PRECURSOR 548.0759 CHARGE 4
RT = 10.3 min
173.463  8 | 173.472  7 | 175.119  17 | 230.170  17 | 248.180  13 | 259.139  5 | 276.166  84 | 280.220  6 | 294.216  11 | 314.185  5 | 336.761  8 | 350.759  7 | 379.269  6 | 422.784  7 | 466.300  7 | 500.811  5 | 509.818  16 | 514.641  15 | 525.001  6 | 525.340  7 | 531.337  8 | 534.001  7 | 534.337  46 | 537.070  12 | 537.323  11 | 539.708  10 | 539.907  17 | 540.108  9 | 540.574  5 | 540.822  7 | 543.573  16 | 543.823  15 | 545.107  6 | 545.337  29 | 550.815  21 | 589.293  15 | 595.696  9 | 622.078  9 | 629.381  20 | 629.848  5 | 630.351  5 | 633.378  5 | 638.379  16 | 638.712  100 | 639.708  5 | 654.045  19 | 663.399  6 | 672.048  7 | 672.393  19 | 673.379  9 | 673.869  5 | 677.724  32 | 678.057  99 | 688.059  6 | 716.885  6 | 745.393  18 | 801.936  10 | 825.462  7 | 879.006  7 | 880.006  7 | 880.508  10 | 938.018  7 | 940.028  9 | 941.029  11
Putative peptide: [TMT6plex]-K[TMT6plex]LGSSSAPGK[TMT6plex]PSETR
How sure: 99%
Chemical formula: C86[13C]12H168N23[15N]3O29; Theoretical neutral mass: 2188.2784 Da; Precursor mass error: -1.8 ppm; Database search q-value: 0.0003; Species: Chaetomium thermophilum; Residues whose order the peaks leave open: P8-K10, P11-S12
Assignments: {"638.712": "b13+++", "276.166": "y2", "534.337": "b10+++", "545.337": "b7++", "550.815": "y8++", "672.393": "b14+++", "745.393": "y13++", "175.119": "y1", "230.170": "cleaved tag", "543.573": "p-H2O++++", "509.818": "b6++", "543.823": "p-NH3++++", "589.293": "y5", "294.216": "b1++", "801.936": "y14++", "595.696": "b12+++", "350.759": "b2++", "422.784": "b4++", "466.300": "b5++", "825.462": "internal PGK[TMT6plex]PSE", "716.885": "y12++", "379.269": "b3++", "630.351": "y10++ 13C", "500.811": "b6-H2O++", "629.848": "y10++", "259.139": "y2-NH3"}

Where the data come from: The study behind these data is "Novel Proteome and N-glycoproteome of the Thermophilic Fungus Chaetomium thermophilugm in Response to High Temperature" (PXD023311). The sample was taken from Thermochaetoides thermophila. Experimental condition: strain: CGMCC 3.17990; material: mycelium; medium: CCM medium; time: 3 days growth; temperature: 30, 50 and 55 °C mixed in one TMT set; fraction: 7. enzyme=trypsin. Instrument and fragmentation method: Q Exactive Plus, HCD.